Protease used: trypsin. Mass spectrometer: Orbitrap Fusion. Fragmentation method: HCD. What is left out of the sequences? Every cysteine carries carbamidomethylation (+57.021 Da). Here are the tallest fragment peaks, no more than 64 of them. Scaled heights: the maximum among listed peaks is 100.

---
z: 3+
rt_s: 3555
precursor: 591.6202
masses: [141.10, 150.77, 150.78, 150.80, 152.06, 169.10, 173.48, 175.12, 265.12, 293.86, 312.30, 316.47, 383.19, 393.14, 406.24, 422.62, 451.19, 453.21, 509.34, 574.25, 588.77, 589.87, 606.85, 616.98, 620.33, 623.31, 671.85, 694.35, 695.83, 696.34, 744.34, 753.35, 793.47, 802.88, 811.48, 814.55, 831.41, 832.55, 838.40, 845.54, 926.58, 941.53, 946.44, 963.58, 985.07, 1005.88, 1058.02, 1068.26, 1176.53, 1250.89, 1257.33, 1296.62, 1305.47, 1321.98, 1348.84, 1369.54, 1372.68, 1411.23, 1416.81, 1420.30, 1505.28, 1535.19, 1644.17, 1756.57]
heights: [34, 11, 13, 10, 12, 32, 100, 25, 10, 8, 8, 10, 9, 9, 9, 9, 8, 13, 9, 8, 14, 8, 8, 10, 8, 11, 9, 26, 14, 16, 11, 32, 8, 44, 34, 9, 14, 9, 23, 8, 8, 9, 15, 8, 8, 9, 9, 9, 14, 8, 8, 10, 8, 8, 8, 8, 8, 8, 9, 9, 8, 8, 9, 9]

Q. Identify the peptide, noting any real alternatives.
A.
* PAVDTLTEDHAAVYDR	0.99

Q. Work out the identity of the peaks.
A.
| m/z | ion |
|---|---|
| 802.88 | y14^2 |
| 141.10 | a2 |
| 169.10 | b2 |
| 753.35 | y13^2 |
| 694.35 | y6 |
| 175.12 | y1 |
| 838.40 | y15^2 |
| 696.34 | y12^2 13C |
| 946.44 | y8 |
| 1176.53 | y10 |
| 831.41 | y7 |
| 695.83 | y12^2 |
| 588.77 | y10^2 |
| 453.21 | y3 |
| 623.31 | y5 |
| 744.34 | y13-H2O^2 |
| 383.19 | b4 |

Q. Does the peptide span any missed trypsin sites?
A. No missed sites.

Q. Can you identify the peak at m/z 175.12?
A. The peak at m/z 175.12 is the ion y1, which here means the last residue (R), charge 1+.

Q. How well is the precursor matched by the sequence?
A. The m/z should be 591.6198 in theory, so the error is +0.6 ppm.

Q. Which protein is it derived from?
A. THIF-type NAD/FAD binding fold domain-containing protein (CHLRE_09g408550v5, A0A2K3DFH6), residues 3 to 18.